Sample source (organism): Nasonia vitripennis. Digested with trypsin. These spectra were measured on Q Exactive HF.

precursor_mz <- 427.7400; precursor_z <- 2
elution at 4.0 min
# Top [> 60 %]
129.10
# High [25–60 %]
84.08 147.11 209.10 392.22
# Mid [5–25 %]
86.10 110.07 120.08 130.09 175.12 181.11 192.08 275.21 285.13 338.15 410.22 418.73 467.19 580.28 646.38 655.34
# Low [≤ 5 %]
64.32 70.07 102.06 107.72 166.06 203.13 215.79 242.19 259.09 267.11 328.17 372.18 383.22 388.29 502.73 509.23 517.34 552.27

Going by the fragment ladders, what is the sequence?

Precursor m/z 427.7400 at 2+ works out to 853.465 Da neutral mass.

y ions read from the C-terminal end; the starting point is water plus a proton (19.018):
y1 147.11: +128.09 = K
y2 275.21: +128.10 = K
y3 388.29: +113.08 = L/I
y4 517.34: +129.05 = E
y5 646.38: +129.04 = E
Intact peptide (MH+) less the final y ion: 208.09 = a gap (could be A + H, in either order)

b ions: N-terminus first, starting mass one proton (1.007):
b2 209.10: +208.09 = a gap (could be A + H, in either order)
b3 338.15: +129.05 = E
b4 467.19: +129.04 = E
b5 580.28: +113.09 = L/I
Whole peptide (MH+, less water) minus the last b ion: 256.18 = possibly K + K

From these steps alone: <gap 208.09>EELKK. L = Leu or Ile.

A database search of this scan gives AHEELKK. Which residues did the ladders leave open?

- AH: calculated 208.096, observed 208.09
Calculated mass 853.466 Da; observed 853.465 Da.

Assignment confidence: 0.99
Peak assignments: 84.08 [imm(K-NH3)], 86.10 [imm(L/I)], 102.06 [imm(E)], 110.07 [imm(H)], 129.10 [y1-H2O+], 130.09 [y1-NH3+], 147.11 [y1+], 181.11 [a2+], 209.10 [b2+], 242.19 [int. LK], 259.09 [int. EE], 267.11 [int. HE], 275.21 [y2+], 338.15 [b3+], 383.22 [y6-H2O++], 388.29 [y3+], 392.22 [y6++], 418.73 [p-H2O++], 467.19 [b4+], 509.23 [int. HEEL], 517.34 [y4+], 580.28 [b5+], 646.38 [y5+]